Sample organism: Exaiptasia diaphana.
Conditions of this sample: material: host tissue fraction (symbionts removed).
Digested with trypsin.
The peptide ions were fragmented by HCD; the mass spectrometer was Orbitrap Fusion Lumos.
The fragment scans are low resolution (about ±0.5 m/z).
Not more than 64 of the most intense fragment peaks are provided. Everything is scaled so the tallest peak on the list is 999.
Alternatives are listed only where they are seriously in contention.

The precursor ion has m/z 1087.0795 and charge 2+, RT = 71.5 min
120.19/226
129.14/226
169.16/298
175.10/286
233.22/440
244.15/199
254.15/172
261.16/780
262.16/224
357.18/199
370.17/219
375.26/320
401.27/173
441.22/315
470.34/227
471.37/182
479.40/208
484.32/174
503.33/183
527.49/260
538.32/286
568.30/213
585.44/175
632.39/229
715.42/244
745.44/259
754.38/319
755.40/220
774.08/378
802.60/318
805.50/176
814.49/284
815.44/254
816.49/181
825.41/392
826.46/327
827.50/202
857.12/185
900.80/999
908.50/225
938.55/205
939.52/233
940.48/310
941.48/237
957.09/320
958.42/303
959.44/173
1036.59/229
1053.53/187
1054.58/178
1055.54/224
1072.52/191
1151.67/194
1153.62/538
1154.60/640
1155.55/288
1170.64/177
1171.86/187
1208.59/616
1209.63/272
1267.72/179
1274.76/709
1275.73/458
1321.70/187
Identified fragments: y3 +IDK at 375.26; y4 +Q at 503.33; y5 +E at 632.39; y6 +L at 745.44; y7 +Y at 908.50; y8 +Q at 1036.59; y9 +D at 1151.67; y10 +G at 1208.59; y11 +L at 1321.70; y13²⁺ +PQ at 774.08; y14²⁺ +G at 802.60; y16²⁺ +PV at 900.80; y17²⁺ +I at 957.09; b2 +LF at 261.16; y1-H2O at 129.14; a2 at 233.22; y2-H2O or b2-NH3 at 244.15; y3-H2O or b3-NH3 at 357.18; F immonium at 120.19; y10 isotope at 1209.63
Match: LFIPVGPQLGDQYLEQIDK
Probability correct: 0.99
Modified residues: none
Molecular formula: C101H157N23O30
Explained intensity: 37%
Organism: Exaiptasia diaphana
Order taken from the database: L1-F2, P4-V5, P7-Q8, I17-K19